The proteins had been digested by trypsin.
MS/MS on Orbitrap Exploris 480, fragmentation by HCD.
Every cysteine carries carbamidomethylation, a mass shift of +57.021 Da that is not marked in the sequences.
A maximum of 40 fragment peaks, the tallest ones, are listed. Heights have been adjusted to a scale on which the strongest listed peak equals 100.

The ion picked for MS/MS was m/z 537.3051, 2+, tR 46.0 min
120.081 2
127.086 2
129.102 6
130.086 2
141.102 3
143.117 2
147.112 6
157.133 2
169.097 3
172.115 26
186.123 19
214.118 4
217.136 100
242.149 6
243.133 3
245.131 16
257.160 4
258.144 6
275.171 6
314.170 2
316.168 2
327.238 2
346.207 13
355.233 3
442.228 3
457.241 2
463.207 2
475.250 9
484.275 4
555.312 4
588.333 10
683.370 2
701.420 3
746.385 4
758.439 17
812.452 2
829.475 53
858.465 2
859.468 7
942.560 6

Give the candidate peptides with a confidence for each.
MIAGLLEAQK (confidence 99%)

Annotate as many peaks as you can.
ion	m/z
y1	147.112
y2	275.171
y3	346.207
y4	475.250
y5	588.333
y6	701.420
y7	758.439
y8	829.475
y9	942.560
b2	245.131
b3	316.168
y1-H2O	129.102
y1-NH3	130.086
y2-H2O	257.160
y2-NH3	258.144
y4-H2O	457.241
y8-NH3	812.452
a2	217.136
int(IAG)	242.149
int(LE)	243.133
int(LEA)	314.170
int(IAGL)	355.233
int(LEAQ)	442.228

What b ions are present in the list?
b2 and b3.

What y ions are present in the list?
y1, y2, y3, y4, y5, y6, y7, y8 and y9.